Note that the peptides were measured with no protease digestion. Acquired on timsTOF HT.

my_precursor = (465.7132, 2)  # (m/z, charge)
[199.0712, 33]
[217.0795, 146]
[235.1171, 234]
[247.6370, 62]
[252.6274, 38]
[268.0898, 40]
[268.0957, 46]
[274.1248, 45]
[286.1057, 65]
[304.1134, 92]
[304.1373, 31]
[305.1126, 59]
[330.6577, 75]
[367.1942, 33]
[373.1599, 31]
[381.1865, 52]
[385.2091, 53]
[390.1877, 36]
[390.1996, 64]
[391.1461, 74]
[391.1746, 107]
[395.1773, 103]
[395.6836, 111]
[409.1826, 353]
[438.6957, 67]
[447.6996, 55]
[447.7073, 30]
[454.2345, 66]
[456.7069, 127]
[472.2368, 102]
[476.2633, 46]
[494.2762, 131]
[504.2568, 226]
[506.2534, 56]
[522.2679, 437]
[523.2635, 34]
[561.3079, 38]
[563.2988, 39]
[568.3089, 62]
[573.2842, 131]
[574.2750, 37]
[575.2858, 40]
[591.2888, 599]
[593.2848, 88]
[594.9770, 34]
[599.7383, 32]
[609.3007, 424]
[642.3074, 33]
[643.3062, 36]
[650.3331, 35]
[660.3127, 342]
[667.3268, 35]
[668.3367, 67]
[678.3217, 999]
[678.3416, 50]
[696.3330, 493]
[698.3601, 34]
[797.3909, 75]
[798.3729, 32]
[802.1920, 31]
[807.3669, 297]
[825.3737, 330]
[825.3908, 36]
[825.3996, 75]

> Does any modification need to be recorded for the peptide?
Negative.

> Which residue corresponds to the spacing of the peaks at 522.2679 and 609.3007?
Observed 87.0328, residue mass 87.0320, matched to serine (S).

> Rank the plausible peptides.
HPSSISSES 0.99

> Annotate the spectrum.
- 235.1171: b2
- 409.1826: b4
- 522.2679: b5
- 609.3007: b6
- 696.3330: b7
- 825.3737: b8
- 217.0795: y2-H2O
- 304.1134: y3-H2O
- 391.1461: y4-H2O
- 304.1373: b3-H2O
- 391.1746: b4-H2O
- 504.2568: b5-H2O
- 591.2888: b6-H2O
- 678.3217: b7-H2O
- 807.3669: b8-H2O
- 381.1865: a4
- 494.2762: a5
- 668.3367: a7
- 456.7069: p-H2O++
- 385.2091: internal-PSSI
- 472.2368: internal-PSSIS